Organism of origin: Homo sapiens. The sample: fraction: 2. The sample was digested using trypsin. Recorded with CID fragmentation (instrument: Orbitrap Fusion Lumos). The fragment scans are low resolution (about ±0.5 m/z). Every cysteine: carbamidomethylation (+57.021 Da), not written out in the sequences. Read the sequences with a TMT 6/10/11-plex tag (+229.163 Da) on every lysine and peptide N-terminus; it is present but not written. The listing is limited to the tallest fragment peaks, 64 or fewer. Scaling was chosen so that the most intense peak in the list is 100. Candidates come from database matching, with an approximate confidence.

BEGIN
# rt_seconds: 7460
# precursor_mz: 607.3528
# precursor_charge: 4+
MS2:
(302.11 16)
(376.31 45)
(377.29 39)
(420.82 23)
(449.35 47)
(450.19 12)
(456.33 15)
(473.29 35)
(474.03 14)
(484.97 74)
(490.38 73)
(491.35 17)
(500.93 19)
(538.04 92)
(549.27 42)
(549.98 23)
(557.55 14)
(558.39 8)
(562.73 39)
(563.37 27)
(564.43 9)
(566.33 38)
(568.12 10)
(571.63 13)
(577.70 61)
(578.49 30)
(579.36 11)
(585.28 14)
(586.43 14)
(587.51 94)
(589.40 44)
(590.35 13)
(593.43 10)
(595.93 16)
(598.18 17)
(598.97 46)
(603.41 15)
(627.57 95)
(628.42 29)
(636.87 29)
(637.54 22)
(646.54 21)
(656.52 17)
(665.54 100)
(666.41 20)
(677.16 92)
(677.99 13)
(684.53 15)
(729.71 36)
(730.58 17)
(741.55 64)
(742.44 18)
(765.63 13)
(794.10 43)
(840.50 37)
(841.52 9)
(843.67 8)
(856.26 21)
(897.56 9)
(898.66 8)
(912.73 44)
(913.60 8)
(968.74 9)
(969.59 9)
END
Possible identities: {"ADLVIVGAEGVVEN[+0.9840]GGIINK": "highly likely"}
PTMs: deamidation on N14 | Formula: C102[13C]8H186N24[15N]2O34 | Precursor error: -0.5 ppm | Matched intensity: 52% | Precursor neutral mass: 2425.382 Da
Peak assignments:
y_1	376.31
y_2	490.38
y_3	603.41
y_8²⁺	538.04
y_9²⁺	587.51
y_10²⁺	636.87
y_11²⁺	665.54
y_13²⁺	765.63
y_14²⁺	794.10
y_15²⁺	843.67
b_6	840.50
b_7	897.56
b_10²⁺	577.70
b_11²⁺	627.57
b_12²⁺	677.16
b_16²⁺	856.26
b_17²⁺	912.73
y_3-NH3	586.43
y_7²⁺ or y_2-NH3	473.29
b_5 or b_13²⁺	741.55
y_2 isotope	491.35
b_6 isotope	841.52